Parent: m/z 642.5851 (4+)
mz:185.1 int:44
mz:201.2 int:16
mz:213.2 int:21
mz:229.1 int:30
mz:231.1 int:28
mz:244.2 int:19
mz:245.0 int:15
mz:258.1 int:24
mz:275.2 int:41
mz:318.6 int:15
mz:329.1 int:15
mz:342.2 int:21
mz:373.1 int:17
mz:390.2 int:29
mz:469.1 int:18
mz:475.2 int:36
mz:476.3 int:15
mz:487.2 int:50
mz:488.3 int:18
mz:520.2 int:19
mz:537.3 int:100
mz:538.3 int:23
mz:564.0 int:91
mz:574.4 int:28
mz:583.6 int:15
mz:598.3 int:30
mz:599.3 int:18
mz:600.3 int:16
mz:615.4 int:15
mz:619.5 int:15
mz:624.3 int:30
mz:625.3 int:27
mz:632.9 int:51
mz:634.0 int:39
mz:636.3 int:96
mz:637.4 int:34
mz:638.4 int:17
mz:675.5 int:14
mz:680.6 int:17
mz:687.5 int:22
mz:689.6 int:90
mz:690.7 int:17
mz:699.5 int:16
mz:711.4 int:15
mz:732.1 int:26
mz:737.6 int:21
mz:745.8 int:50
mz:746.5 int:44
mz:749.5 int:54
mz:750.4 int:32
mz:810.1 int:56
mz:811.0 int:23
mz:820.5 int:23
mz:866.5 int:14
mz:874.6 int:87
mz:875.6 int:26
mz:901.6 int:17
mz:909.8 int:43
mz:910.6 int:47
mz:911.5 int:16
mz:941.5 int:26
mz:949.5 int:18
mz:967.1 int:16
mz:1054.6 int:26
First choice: unassigned
Measured neutral mass: 2566.311 Da

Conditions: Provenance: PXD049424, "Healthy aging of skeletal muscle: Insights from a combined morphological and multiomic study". The sample analysed here came from Homo sapiens. Enzymatic digestion was performed using trypsin. The instrument in this experiment was Orbitrap Fusion Lumos; ions were fragmented by HCD. MS2 resolution: low (0.5 m/z tolerance).